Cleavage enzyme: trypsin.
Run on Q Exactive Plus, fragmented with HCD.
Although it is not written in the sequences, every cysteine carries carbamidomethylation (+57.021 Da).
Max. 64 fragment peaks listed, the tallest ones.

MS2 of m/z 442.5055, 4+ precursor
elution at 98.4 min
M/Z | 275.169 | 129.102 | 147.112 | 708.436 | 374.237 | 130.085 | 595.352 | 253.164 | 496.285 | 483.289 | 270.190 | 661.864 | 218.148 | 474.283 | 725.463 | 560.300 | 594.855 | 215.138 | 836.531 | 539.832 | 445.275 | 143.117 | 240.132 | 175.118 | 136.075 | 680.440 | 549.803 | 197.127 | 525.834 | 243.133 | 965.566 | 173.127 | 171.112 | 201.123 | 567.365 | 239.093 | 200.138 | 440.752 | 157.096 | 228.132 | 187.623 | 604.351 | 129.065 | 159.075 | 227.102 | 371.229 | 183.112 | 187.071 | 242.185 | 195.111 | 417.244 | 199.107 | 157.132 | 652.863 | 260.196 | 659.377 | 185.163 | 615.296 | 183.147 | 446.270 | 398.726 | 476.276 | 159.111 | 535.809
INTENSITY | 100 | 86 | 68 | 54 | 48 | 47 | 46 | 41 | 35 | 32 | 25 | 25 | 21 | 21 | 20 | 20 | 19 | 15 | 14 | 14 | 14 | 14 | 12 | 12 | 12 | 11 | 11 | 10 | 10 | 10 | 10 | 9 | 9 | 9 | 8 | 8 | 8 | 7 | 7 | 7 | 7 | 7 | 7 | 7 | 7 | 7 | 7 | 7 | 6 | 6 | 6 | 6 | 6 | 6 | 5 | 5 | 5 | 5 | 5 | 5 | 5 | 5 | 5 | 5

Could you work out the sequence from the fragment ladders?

The 4+ precursor at m/z 442.5055 corresponds to a neutral mass of 1765.993 Da.

y ladder, starting at 19.018 for water plus a proton, read from the C-terminus:
y1 147.112: +128.094 = K
y2 218.148: +71.036 = A
y3 275.169: +57.021 = G
y4 374.237: +99.068 = V
y5 445.275: +71.038 = A
y6 560.300: +115.025 = D
From the final y ion to the full peptide (MH+): 1206.70 = an unresolved gap

b ladder as read from the N-terminus, with a proton (1.007) as the base:
b2 270.190: +269.183 = perhaps L/I + R (order unknown)
b4 496.285: +226.095 = perhaps E + P (order unknown)
b5 595.352: +99.067 = V
b6 708.436: +113.084 = L/I
b7 836.531: +128.095 = K
b8 965.566: +129.035 = E

The complement of y 560.300 lies 242.14 from b 965.566: perhaps E + L/I, or K + N (order unknown)

Sequence with mass gaps: <269.183><226.095>VLKE<242.14>DAVGAK. Leu and Ile weigh the same, so both are written L.

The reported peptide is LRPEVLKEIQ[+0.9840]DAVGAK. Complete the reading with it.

LR weighs 269.185, for the gap of 269.183.
PE weighs 226.095, for the gap of 226.095.
IQ[+0.9840] weighs 242.127, for the gap of 242.14.
The whole peptide comes to 1765.994 Da, against 1765.993 measured.

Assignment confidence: 0.99
Interpreted peaks: 147.112: y1, 218.148: y2, 275.169: y3, 374.237: y4, 187.623: y4++, 445.275: y5, 560.300: y6, 270.190: b2, 496.285: b4, 595.352: b5, 708.436: b6, 836.531: b7, 965.566: b8, 483.289: b8++, 539.832: b9++, 604.351: b10++, 661.864: b11++, 129.102: y1-H2O, 130.085: y1-NH3, 200.138: y2-H2O, 201.123: y2-NH3, 253.164: b2-NH3, 175.118: b3-H2O++, 240.132: b4-NH3++, 474.283: b8-H2O++, 652.863: b11-H2O++, 680.440: a6, 129.065: internal GA, 143.117: internal AV-CO, 157.096: internal VG, 159.075: internal DA-CO, 171.112: internal AV, 187.071: internal DA, 199.107: internal PE-CO, 215.138: internal EI-CO, 227.102: internal PE, 228.132: internal AVG, 242.185: internal LK, 243.133: internal EI, 371.229: internal LKE